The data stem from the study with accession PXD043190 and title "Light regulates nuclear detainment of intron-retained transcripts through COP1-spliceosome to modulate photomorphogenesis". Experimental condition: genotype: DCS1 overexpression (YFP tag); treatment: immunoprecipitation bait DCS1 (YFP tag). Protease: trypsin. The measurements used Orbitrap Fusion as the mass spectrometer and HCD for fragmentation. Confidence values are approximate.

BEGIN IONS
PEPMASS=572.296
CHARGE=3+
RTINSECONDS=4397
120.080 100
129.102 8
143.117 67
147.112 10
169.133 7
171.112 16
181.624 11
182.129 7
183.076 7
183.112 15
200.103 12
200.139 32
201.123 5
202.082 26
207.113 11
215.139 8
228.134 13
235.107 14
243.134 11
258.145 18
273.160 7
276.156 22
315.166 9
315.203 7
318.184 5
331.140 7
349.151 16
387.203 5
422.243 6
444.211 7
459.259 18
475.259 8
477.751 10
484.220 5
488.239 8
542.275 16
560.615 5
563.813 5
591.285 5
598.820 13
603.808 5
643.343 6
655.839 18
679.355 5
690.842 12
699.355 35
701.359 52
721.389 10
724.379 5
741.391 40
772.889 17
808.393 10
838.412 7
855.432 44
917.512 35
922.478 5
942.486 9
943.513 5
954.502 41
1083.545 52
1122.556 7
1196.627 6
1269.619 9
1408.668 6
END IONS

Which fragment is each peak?
- y(1) +K, 147.11
- y(2) +E, 276.16
- y(4) +PD, 488.24
- y(6) +PR, 741.39
- y(7) +N, 855.43
- y(8) +V, 954.50
- y(8) 2+, 477.75
- y(9) +E, 1083.55
- y(9) 2+, 542.28
- y(10) +I, 1196.63
- y(10) 2+, 598.82
- y(11) 2+ +N, 655.84
- y(12) 2+ +S, 699.36
- y(13) 2+ +F, 772.89
- b(2) +GL, 171.11
- b(3) +F, 318.18
- y(1)-H2O, 129.10
- y(2)-H2O, 258.15
- y(7)-NH3, 838.41
- y(12)-NH3 2+, 690.84
- b(4)-H2O, 387.20
- a(2), 143.12
- internal-NI-CO, 200.14
- internal-SN, 202.08
- internal-FS-CO, 207.11
- internal-IE-CO, 215.14
- internal-NI, 228.13
- internal-FS, 235.11
- internal-IE, 243.13
- internal-SNI, 315.17
- internal-FSN-H2O, 331.14
- internal-FSN, 349.15
- internal-SNIE, 444.21
- immonium F, 120.08

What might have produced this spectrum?
GLFSNIEVNPRPDEK (99%)

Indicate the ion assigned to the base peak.
That peak, m/z 120.080, is immonium F: the immonium ion of phenylalanine.

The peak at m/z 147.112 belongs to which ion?
m/z 147.112 is assigned as y(1), that is, the last residue (K), charge 1+.

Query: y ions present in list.
y1, y2, y4, y6, y7, y8, y9, y10, y11, y12 and y13.

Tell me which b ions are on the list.
b2 and b3.